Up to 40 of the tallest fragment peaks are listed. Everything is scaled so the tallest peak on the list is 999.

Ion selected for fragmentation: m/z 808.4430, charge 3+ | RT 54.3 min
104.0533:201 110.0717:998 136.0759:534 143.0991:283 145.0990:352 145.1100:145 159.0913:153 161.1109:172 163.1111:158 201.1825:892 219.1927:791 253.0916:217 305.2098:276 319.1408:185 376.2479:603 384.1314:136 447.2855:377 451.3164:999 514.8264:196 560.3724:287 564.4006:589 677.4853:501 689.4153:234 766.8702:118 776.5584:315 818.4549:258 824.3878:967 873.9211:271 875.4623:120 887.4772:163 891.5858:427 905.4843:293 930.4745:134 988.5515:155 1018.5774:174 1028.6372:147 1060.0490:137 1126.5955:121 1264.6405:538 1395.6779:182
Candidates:
- (itraq8)-AALEESLMDMHDVLLK(itraq8): 99%
Modifications: an iTRAQ 8-plex tag on the N-terminus and an iTRAQ 8-plex tag on K16; Theoretical neutral mass: 2422.3061 Da; Share of listed intensity explained: 70%; Bond coverage: 14 of 15; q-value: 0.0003
Ion assignments: 451.3164 y1, 110.0717 Imm-H, 824.3878 b12++, 376.2479 b1, 564.4006 y2, 1264.6405 b9, 677.4853 y3, 891.5858 y5, 447.2855 b2, 776.5584 y4, 905.4843 b6, 560.3724 b3, 305.2098 cleaved tag, 873.9211 b13++, 818.4549 b5, 689.4153 b4, 253.0916 internal HD, 104.0533 Imm-M, 514.8264 y6++, 1395.6779 b10, 1018.5774 b7, 887.4772 b6-H2O, 1028.6372 y6, 384.1314 internal DMH, 930.4745 b14++, 766.8702 b11++

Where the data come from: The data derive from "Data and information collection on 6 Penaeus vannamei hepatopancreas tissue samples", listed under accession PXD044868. The biological source of the sample is Penaeus vannamei. Experimental condition: material: hepatopancreas; treatment: white spot syndrome virus infection; time: 12 h post infection. The digest was prepared with trypsin. The data come from Q Exactive HF.